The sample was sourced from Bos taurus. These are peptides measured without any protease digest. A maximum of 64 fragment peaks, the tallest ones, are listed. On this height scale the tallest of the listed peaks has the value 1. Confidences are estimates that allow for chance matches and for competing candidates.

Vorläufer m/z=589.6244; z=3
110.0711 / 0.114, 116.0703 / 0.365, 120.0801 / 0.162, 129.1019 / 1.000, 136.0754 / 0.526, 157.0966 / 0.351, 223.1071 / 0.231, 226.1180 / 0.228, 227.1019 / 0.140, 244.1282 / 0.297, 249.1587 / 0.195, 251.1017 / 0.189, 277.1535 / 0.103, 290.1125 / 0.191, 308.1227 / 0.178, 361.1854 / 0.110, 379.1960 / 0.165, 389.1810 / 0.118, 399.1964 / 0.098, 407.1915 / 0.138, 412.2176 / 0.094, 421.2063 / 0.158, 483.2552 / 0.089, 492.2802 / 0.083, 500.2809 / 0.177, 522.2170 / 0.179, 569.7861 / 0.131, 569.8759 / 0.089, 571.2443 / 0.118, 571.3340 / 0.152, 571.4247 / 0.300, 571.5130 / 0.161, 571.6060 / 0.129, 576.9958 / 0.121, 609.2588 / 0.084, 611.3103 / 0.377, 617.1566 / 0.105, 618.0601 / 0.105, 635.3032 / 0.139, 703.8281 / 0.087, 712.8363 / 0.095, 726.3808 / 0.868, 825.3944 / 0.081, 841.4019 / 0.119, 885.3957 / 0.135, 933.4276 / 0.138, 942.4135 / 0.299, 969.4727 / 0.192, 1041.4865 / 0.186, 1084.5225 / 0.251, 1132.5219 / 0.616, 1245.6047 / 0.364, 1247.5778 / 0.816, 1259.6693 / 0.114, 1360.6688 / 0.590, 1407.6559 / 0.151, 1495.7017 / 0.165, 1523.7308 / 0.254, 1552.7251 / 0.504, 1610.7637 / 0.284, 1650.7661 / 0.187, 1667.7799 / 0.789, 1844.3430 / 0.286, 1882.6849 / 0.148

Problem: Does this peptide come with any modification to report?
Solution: No, none to report.

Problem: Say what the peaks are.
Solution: 129.1019 -> a2+ | 726.3808 -> y7+ | 1247.5778 -> y11+ | 1667.7799 -> y15+ | 1360.6688 -> y12+ | 136.0754 -> imm(Y) | 611.3103 -> y6-H2O+ | 116.0703 -> y1+ | 157.0966 -> b2+ | 244.1282 -> b3+ | 1610.7637 -> y14+ | 1523.7308 -> b14+ | 1084.5225 -> y10+ | 223.1071 -> int. SY-CO | 226.1180 -> b3-H2O+ | 249.1587 -> int. YI-CO | 290.1125 -> int. GSY-H2O | 251.1017 -> int. SY | 1650.7661 -> y15-NH3+ | 1041.4865 -> b9+ | 522.2170 -> int. YDKD | 308.1227 -> int. GSY | 500.2809 -> y5+ | 379.1960 -> a4+ | 421.2063 -> y8++ | 227.1019 -> y2-NH3+ | 407.1915 -> b4+ | 841.4019 -> y8+ | 389.1810 -> b4-H2O+ | 277.1535 -> int. YI | 412.2176 -> int. PEGK | 483.2552 -> y5-NH3+ | 825.3944 -> y15-H2O++

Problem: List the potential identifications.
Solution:
1. VGSYIYDKDPEGKAQP [0.99]